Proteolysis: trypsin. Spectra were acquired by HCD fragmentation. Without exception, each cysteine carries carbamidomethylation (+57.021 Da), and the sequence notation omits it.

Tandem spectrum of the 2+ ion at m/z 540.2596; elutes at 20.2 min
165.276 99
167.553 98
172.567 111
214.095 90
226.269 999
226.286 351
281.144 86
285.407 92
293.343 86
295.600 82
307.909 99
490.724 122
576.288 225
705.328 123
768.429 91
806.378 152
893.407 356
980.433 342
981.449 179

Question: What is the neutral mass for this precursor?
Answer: Applying (m/z − 1.00728) × 2 yields 1078.505 Da.

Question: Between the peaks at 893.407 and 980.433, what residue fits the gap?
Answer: Gap: 87.026 | Match: serine (S) | Residue mass: 87.032

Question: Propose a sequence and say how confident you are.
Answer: {"VSSTETHYR": "very strong, 99%"}

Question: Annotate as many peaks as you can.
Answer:
m/z 576.288: y4
m/z 705.328: y5
m/z 806.378: y6
m/z 893.407: y7
m/z 980.433: y8
m/z 490.724: y8++

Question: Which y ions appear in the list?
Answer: y4, y5, y6, y7 and y8.